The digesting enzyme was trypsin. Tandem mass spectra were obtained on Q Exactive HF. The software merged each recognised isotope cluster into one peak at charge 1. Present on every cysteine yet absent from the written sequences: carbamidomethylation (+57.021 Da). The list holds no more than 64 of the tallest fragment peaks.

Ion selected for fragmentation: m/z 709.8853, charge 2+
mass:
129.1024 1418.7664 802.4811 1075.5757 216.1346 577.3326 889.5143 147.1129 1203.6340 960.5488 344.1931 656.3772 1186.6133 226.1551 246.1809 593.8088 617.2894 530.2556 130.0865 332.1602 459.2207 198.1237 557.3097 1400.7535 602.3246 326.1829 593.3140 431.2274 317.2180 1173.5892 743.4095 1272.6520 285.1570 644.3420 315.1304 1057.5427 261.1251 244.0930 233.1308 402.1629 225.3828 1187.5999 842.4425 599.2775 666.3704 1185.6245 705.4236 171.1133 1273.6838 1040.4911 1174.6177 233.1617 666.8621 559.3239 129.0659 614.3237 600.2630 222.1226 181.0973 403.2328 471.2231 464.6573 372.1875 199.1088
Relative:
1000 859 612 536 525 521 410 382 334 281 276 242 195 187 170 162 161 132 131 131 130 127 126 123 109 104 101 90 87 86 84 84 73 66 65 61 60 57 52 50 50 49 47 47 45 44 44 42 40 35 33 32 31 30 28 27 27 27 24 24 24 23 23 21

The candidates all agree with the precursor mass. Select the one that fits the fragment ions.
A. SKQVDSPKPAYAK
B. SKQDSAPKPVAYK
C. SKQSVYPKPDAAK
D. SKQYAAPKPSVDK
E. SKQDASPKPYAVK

E. Totals of matched b and y ions: 8 for A, 15 for B, 9 for C, 8 for D and 20 for E.

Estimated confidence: almost certain
Ion assignments:
ion	m/z
y1-H2O	129.1024
precursor	1418.7664
y7	802.4811
y10	1075.5757
b2	216.1346
y5	577.3326
y8	889.5143
y1	147.1129
y11	1203.6340
y9	960.5488
b3	344.1931
internal PKPYAV	656.3772
y11-NH3	1186.6133
internal PK	226.1551
y2	246.1809
y11-NH3^2+	593.8088
b6	617.2894
b5	530.2556
y1-NH3	130.0865
internal PYA	332.1602
b4	459.2207
b2-H2O	198.1237
internal PKPYA	557.3097
y11^2+	602.3246
b3-H2O	326.1829
y11-H2O^2+	593.3140
a4	431.2274
y3	317.2180
b11	1173.5892
b12	1272.6520
internal QDA	315.1304
internal PY	261.1251
internal QD	244.0930
internal QDAS	402.1629
b8	842.4425
b6-H2O	599.2775
y12^2+	666.3704
y11-H2O	1185.6245
y6	705.4236
internal AV	171.1133
b6-NH3	600.2630
internal KQD	372.1875
b2-NH3	199.1088